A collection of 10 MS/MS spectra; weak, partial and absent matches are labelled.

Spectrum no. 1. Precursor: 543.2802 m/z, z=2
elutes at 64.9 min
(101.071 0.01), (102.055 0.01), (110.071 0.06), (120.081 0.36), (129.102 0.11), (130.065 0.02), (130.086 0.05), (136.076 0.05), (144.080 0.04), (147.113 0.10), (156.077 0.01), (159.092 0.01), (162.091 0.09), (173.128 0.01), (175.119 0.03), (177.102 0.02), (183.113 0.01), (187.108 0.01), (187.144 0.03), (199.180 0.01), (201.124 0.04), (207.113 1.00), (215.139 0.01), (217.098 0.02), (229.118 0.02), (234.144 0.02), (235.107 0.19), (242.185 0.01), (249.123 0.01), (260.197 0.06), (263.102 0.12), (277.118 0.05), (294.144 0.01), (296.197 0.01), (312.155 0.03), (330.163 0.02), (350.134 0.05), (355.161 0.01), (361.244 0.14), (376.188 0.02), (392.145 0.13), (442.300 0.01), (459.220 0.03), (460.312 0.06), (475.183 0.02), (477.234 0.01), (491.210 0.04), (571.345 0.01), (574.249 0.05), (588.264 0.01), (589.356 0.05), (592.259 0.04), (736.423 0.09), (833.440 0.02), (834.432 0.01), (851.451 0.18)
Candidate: SFDFEVTLK
Estimated confidence: high
Other candidates: none
Precursor mass error: +1.6 ppm
Residues the ladder does not order: S1-F2
Fragment matches: 102.055 immonium E, 120.081 immonium F, 129.102 y1-H2O, 130.086 y1-NH3, 147.113 y1, 173.128 int(VT-CO), 183.113 int(VT-H2O), 187.144 int(TL-CO), 201.124 int(VT), 207.113 a2, 215.139 int(TL), 217.098 b2-H2O, 229.118 int(EV), 235.107 b2, 242.185 y2-H2O, 249.123 int(FE-CO), 260.197 y2, 263.102 int(FD), 277.118 int(FE), 312.155 int(EVT-H2O), 330.163 int(EVT), 350.134 b3, 361.244 y3, 376.188 int(FEV), 392.145 int(DFE), 442.300 y4-H2O, 460.312 y4, 477.234 int(FEVT), 491.210 int(DFEV), 571.345 y5-H2O, 589.356 y5, 736.423 y6, 833.440 y7-H2O, 851.451 y7

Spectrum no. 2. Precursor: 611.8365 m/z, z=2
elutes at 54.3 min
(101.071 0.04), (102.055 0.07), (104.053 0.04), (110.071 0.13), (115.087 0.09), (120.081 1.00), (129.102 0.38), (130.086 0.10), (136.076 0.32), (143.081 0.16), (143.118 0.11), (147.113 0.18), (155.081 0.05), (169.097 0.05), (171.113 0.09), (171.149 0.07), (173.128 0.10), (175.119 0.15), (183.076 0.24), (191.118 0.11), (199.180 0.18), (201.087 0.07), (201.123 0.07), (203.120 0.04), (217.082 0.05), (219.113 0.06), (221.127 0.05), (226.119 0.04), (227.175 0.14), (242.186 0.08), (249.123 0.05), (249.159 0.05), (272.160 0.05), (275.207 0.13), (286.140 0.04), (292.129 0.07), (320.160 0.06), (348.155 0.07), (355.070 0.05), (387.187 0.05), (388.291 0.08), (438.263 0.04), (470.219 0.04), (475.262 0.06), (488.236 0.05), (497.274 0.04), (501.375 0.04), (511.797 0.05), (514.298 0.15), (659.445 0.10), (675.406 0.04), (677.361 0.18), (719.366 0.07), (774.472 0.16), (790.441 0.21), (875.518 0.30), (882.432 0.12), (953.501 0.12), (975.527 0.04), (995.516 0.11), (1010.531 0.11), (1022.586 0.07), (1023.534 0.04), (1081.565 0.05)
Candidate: (+42.01)-SAFTDSALLKK
Estimated confidence: high
Other candidates: none
Precursor mass error: -1.7 ppm
Residues the ladder does not order: S1-A2, S6-A7
Fragment matches: 102.055 a1, 120.081 immonium F, 129.102 y1-H2O, 130.086 y1-NH3, 147.113 y1, 183.076 b2-H2O, 201.087 b2, 272.160 int(SAL), 275.207 y2, 320.160 a3, 348.155 b3, 387.187 int(DSAL), 388.291 y3, 438.263 y8++, 501.375 y4, 511.797 y9++, 659.445 y6, 774.472 y7, 875.518 y8, 1022.586 y9

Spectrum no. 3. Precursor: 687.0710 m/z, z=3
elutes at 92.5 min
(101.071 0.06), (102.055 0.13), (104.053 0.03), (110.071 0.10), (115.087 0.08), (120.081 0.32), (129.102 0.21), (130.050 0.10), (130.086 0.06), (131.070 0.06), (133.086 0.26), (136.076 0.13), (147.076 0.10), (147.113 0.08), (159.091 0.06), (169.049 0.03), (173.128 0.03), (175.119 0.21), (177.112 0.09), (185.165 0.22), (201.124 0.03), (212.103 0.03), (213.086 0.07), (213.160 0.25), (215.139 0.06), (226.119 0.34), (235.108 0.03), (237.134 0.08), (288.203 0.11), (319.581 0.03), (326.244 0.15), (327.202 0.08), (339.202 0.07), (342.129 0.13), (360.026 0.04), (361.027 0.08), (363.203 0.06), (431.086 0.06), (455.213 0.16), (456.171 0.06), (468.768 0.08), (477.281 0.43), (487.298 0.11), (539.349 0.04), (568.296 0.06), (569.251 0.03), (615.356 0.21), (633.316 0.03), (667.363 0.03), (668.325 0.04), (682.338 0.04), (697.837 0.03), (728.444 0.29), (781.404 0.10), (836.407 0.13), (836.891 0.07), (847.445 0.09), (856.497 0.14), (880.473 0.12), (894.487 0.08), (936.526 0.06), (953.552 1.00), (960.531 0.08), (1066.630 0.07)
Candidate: LVLVNPDELLPQLQQALR
Estimated confidence: high
Other candidates: none
Precursor mass error: +3.6 ppm
Residues the ladder does not order: L1-V2, V4-N5, P6-E8, Q15-A16
Fragment matches: 101.071 immonium Q, 102.055 immonium E, 175.119 y1, 185.165 a2, 212.103 int(NP), 213.086 int(PD), 213.160 b2, 226.119 int(PQ), 288.203 y2, 326.244 b3, 327.202 int(LVN), 339.202 int(LPQ), 342.129 int(PDE), 455.213 int(PDEL), 456.171 int(NPDE), 468.768 y8-NH3++, 477.281 y8++, 487.298 y4, 539.349 b5, 568.296 int(PDELL), 615.356 y5, 728.444 y6, 856.497 y7, 880.473 b8, 936.526 y8-NH3, 953.552 y8, 1066.630 y9

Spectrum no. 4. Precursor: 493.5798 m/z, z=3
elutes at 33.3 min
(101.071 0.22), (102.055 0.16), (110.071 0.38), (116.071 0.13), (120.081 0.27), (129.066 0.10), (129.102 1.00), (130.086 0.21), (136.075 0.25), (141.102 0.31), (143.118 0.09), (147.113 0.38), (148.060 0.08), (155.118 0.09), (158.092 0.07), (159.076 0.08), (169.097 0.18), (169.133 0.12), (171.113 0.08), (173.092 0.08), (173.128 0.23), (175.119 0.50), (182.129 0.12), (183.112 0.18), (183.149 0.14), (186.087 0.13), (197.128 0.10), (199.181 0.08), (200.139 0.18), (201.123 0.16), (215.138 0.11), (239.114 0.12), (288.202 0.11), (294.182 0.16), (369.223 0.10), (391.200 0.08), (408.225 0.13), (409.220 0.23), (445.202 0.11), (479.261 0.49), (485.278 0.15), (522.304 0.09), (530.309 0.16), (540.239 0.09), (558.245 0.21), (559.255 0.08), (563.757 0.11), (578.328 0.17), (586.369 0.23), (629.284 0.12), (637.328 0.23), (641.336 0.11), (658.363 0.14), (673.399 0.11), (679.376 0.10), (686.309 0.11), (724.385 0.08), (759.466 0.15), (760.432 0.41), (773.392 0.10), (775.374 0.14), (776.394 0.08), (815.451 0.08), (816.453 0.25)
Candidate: KGDEAGAGNTVANFK
Estimated confidence: high
Other candidates: none
Precursor mass error: +1.0 ppm
Residues the ladder does not order: K1-A7
Fragment matches: 102.055 immonium E, 120.081 immonium F, 129.102 y1-H2O, 130.086 y1-NH3, 147.113 y1, 169.097 b2-NH3, 186.087 int(GAG), 294.182 y2, 391.200 y3-NH3, 408.225 y3, 479.261 y4, 540.239 b6-H2O, 578.328 y5, 629.284 b7, 679.376 y6, 686.309 b8, 776.394 y7-NH3

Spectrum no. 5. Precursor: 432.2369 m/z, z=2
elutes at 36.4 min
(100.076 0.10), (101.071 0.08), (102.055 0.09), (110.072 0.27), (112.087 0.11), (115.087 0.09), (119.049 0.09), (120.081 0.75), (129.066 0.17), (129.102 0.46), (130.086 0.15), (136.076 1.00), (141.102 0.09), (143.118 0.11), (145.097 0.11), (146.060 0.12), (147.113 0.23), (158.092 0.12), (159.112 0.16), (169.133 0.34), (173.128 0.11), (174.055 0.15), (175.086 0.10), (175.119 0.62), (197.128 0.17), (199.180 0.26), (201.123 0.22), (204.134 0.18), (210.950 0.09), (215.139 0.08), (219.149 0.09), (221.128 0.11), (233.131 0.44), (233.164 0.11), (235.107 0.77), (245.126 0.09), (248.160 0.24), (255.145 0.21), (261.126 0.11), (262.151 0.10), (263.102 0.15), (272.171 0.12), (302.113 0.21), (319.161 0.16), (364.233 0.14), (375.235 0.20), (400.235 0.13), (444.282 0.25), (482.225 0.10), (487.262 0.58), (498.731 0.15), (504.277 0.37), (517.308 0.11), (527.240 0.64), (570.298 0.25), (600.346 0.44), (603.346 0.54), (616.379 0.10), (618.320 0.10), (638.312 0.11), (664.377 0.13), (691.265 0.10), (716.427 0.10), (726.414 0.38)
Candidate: M(+15.99)LVELSR
Estimated confidence: high
Other candidates: none
Precursor mass error: +1.2 ppm
Residues the ladder does not order: none
Fragment matches: 102.055 immonium E, 112.087 immonium R-NH3, 158.092 y1-NH3, 175.119 y1, 197.128 b2-CH4SO, 233.131 a2, 245.126 y2-NH3, 261.126 b2, 262.151 y2, 375.235 y3, 400.235 precursor-CH4SO++, 504.277 y4, 603.346 y5, 716.427 y6

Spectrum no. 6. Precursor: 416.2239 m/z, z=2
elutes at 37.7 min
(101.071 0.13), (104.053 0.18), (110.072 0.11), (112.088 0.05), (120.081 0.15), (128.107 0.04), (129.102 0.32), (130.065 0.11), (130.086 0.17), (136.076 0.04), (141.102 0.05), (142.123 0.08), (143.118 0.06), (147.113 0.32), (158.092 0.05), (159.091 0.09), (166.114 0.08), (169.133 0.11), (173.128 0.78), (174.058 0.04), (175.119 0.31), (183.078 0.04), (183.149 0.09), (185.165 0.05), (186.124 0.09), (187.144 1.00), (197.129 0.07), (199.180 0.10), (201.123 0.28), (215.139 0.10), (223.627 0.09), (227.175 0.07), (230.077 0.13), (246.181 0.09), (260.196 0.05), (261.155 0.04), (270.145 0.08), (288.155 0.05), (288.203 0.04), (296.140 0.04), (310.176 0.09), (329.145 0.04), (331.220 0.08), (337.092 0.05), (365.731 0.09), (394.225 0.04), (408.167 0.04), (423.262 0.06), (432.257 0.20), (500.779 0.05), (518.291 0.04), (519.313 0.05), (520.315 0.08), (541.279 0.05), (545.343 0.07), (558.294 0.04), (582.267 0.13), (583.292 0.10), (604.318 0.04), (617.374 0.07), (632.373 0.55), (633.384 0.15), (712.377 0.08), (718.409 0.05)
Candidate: APDYPIR
Estimated confidence: medium
Other candidates: none
Fragment matches: 112.088 immonium R-NH3, 136.076 immonium Y, 141.102 a2, 158.092 y1-NH3, 175.119 y1, 288.203 y2

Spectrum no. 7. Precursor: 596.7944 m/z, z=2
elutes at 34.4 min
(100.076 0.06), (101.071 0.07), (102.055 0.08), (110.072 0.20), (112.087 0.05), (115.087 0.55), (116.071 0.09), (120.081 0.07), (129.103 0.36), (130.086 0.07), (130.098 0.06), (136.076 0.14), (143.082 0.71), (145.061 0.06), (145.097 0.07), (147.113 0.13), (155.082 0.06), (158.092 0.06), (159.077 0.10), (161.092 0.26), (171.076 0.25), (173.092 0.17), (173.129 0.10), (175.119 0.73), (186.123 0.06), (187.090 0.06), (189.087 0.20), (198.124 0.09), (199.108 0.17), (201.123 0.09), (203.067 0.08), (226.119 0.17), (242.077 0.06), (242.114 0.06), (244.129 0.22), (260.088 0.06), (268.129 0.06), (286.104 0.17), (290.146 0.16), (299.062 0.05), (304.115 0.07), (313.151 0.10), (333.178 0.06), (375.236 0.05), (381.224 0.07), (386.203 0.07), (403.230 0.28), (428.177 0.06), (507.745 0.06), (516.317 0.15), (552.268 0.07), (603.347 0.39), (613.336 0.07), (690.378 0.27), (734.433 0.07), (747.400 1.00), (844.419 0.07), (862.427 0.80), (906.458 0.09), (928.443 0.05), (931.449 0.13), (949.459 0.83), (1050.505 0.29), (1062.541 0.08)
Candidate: AATSDGSSILDR
Estimated confidence: high
Other candidates: none
Precursor mass error: +0.9 ppm
Residues the ladder does not order: none
Fragment matches: 112.087 immonium R-NH3, 115.087 a2, 143.082 b2, 145.061 int(GS), 145.097 int(AT-CO), 155.082 int(AT-H2O), 158.092 y1-NH3, 161.092 int(TS-CO), 171.076 int(TS-H2O), 173.092 int(AT), 173.129 int(SI-CO), 175.119 y1, 189.087 int(TS), 201.123 int(SI), 203.067 int(SD), 226.119 b3-H2O, 242.077 int(SDG-H2O), 244.129 b3, 260.088 int(SDG), 286.104 int(TSD-H2O), 290.146 y2, 304.115 int(TSD), 313.151 b4-H2O, 386.203 y3-NH3, 403.230 y3, 428.177 b5-H2O, 516.317 y4, 552.268 y11-H2O++, 603.347 y5, 690.378 y6, 747.400 y7, 844.419 y8-H2O, 862.427 y8, 931.449 y9-H2O, 949.459 y9, 1050.505 y10

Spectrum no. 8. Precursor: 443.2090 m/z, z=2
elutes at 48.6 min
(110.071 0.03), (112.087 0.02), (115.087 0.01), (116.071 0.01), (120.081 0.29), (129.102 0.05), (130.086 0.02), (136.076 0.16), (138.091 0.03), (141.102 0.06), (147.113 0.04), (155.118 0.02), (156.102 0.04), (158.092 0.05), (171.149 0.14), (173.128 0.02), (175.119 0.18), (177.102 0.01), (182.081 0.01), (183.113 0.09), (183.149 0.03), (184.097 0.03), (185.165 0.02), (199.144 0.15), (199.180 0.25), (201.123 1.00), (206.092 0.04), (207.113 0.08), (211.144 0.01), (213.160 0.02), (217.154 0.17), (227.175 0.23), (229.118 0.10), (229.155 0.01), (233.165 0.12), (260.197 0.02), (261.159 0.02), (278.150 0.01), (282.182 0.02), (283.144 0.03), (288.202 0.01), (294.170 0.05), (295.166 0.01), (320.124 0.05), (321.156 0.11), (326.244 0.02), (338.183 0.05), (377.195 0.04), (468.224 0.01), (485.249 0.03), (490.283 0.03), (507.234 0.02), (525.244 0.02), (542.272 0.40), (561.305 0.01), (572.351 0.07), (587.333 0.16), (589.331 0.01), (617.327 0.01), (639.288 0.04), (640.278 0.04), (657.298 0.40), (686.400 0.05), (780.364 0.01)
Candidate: DLDGFYR
Estimated confidence: high
Other candidates: none
Precursor mass error: +0.7 ppm
Residues the ladder does not order: D1-L2
Fragment matches: 112.087 immonium R-NH3, 120.081 immonium F, 136.076 immonium Y, 158.092 y1-NH3, 175.119 y1, 201.123 a2, 229.118 b2, 320.124 int(DGF), 321.156 y2-NH3, 338.183 y2, 468.224 y3-NH3, 485.249 y3, 525.244 y4-NH3, 542.272 y4, 639.288 y5-H2O, 640.278 y5-NH3, 657.298 y5

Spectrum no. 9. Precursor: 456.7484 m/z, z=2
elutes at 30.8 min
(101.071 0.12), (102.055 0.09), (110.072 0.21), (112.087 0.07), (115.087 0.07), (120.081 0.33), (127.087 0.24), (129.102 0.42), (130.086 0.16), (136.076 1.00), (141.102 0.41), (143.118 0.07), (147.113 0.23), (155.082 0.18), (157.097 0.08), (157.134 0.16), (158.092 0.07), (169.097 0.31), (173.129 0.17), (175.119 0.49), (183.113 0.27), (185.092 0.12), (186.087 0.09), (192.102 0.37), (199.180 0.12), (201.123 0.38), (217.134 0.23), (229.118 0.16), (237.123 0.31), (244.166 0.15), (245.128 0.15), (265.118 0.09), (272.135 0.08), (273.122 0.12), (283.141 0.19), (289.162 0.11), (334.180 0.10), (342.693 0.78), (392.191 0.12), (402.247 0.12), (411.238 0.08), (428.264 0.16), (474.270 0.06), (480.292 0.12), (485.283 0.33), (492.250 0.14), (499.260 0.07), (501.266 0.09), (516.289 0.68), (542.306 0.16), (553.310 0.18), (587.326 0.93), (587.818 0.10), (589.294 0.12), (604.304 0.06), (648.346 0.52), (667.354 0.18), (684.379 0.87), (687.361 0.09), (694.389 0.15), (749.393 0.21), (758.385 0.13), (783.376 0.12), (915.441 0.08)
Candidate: LDPANINR
Estimated confidence: high
Other candidates: none
Precursor mass error: -0.3 ppm
Residues the ladder does not order: L1-D2
Fragment matches: 112.087 immonium R-NH3, 158.092 y1-NH3, 175.119 y1, 201.123 a2, 229.118 b2, 272.135 y2-NH3, 283.141 int(PAN), 289.162 y2, 334.180 y6-NH3++, 342.693 y6++, 402.247 y3, 499.260 y4-NH3, 516.289 y4, 587.326 y5, 667.354 y6-NH3, 684.379 y6

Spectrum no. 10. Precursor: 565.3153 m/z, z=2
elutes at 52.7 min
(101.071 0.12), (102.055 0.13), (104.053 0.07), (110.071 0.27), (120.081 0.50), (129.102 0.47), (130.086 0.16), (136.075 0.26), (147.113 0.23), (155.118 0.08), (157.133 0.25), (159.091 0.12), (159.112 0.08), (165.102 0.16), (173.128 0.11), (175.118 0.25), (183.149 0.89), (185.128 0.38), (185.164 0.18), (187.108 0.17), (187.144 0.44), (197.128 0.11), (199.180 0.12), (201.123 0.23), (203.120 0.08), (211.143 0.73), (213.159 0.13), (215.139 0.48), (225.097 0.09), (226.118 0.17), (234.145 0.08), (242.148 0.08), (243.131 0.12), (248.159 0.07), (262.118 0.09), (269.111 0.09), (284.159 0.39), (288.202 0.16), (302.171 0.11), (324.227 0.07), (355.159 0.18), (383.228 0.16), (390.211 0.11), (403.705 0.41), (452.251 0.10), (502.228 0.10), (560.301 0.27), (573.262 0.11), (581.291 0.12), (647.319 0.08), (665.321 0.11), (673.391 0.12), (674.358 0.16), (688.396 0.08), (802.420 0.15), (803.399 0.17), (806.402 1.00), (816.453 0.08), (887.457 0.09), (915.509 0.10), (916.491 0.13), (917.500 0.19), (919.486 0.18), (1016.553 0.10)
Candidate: LPLPQEFASK
Estimated confidence: high
Other candidates: none
Precursor mass error: -1.6 ppm
Residues the ladder does not order: L1-P2, P4-Q5, F7-A8
Fragment matches: 101.071 immonium Q, 102.055 immonium E, 120.081 immonium F, 129.102 y1-H2O, 130.086 y1-NH3, 147.113 y1, 183.149 a2, 211.143 b2, 234.145 y2, 324.227 b3, 355.159 int(PQE), 403.705 y7++, 452.251 y4, 502.228 int(PQEF), 573.262 int(PQEFA), 581.291 y5, 806.402 y7, 919.486 y8

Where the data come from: Sample from Drosophila melanogaster. The protein sample was treated with trypsin for digestion. Acquisition: HCD on Q Exactive.